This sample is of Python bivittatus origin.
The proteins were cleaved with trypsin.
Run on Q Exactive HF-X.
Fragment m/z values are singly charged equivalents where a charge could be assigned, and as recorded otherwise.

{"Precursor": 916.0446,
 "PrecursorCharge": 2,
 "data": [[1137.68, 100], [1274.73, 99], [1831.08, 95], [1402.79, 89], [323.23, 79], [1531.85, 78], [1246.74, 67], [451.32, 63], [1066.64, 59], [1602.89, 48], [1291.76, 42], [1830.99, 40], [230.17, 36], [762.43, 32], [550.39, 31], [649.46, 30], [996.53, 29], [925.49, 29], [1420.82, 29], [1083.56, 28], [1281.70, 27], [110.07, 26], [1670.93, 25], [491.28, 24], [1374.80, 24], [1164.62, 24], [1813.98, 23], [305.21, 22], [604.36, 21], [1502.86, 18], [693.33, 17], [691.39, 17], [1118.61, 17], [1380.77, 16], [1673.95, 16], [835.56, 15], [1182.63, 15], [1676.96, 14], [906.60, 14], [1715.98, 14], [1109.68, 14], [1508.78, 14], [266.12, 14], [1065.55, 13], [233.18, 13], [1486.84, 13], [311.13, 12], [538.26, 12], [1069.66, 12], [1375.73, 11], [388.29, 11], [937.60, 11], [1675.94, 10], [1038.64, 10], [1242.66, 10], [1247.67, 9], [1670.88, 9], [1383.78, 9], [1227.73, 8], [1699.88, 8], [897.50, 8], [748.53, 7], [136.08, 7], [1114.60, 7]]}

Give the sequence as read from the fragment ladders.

For the precursor at m/z 916.0446 in charge state 2+, the neutral mass is 1830.075 Da.

y ions, from the C-terminus, starting at water plus a proton (19.018):
y1 451.32: +432.30 = K(+304.21)
y2 550.39: +99.07 = V
y3 649.46: +99.07 = V
y4 748.53: +99.07 = V
y5 835.56: +87.03 = S
y6 906.60: +71.04 = A
y7 1069.66: +163.06 = Y
y9 1227.73: +158.07 = maybe A + S, or G + T; order not shown
The last y ion falls 603.35 short of MH+, which corresponds to maybe L/I + W, after taking off the terminal +304.21; order not shown

b series, N-terminal end first, starting from the mass of a proton (1.007):
b? 491.28: +490.27 = maybe W, or A + D, or E + G, after taking off the terminal +304.21; order not shown
b? 604.36: +113.08 = L/I
b? 691.39: +87.03 = S
b? 762.43: +71.04 = A
b? 925.49: +163.06 = Y
b? 996.53: +71.04 = A
b? 1083.56: +87.03 = S
b? 1182.63: +99.07 = V
b? 1281.70: +99.07 = V
b? 1380.77: +99.07 = V
MH+ less water exceeds the last b ion by 432.30, corresponding to K(+304.21)

So far the sequence reads <490.27>LSAYASVVVK[TMTpro], with masses in place of the unread parts. L stands for leucine or isoleucine, which have the same mass.

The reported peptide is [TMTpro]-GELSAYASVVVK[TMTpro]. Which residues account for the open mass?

[TMTpro]-GE weighs 490.271, for the gap of 490.27.
The peptide's calculated mass is 1830.075 Da.

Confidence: almost certain, 99%
Fragment annotation: 451.32 = y1, 550.39 = y2, 649.46 = y3, 748.53 = y4, 835.56 = y5, 906.60 = y6, 1069.66 = y7, 1227.73 = y9, 491.28 = b2, 604.36 = b3, 691.39 = b4, 762.43 = b5, 925.49 = b6, 996.53 = b7, 1083.56 = b8, 1182.63 = b9, 1281.70 = b10, 1380.77 = b11, 1065.55 = b8-H2O, 1164.62 = b9-H2O, 897.50 = a6, 1831.08 = p, 136.08 = Y immonium, 305.21 = tag ion